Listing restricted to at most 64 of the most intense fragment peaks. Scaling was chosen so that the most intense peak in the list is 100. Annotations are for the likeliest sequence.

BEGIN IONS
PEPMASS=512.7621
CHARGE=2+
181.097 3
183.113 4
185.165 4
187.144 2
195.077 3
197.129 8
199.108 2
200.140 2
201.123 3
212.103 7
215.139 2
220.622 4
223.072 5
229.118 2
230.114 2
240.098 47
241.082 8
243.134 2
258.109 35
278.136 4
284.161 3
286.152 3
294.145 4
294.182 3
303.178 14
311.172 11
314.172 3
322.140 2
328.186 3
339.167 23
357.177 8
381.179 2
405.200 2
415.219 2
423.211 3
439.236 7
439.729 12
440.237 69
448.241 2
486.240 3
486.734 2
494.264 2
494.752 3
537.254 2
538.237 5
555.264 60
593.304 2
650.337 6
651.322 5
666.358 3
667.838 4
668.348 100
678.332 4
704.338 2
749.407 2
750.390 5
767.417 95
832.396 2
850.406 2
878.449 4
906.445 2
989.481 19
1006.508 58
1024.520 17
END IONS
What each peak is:
int. LD-CO 201.123
int. LD 229.118
a(2) 230.114
b(2)-H2O 240.098
b(2)-NH3 241.082
b(2) 258.109
y(4)++ 278.136
y(2)-NH3 286.152
y(2) 303.178
int. VLD 328.186
b(3)-H2O 339.167
b(3) 357.177
y(3)-NH3 423.211
y(7)-H2O++ 439.236
y(7)-NH3++ 439.729
y(3) 440.237
y(7)++ 448.241
y(4)-H2O 537.254
y(4)-NH3 538.237
y(4) 555.264
y(5)-H2O 650.337
y(5)-NH3 651.322
y(5) 668.348
b(6)-H2O 704.338
y(6)-H2O 749.407
y(6)-NH3 750.390
y(6) 767.417
b(7)-H2O 832.396
b(7) 850.406
y(7)-NH3 878.449
prec 1024.520
Call: EQVLDHQR
P(correct): 99%
Alternative assignments: nothing close
PTMs: none | Elemental formula: C42H69N15O15 | Intensity explained: 75% | Backbone bonds with an ion: 7 of 7 | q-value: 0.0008 | Residues whose order the peaks leave open: none

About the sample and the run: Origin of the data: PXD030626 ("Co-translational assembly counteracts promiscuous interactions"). Sample origin: Saccharomyces cerevisiae. Sample conditions: material: affinity pull-down eluate. The peptides result from digestion with trypsin. Measured on Orbitrap Fusion Lumos. Fragments with a clear isotope pattern were recalculated as singly charged ions.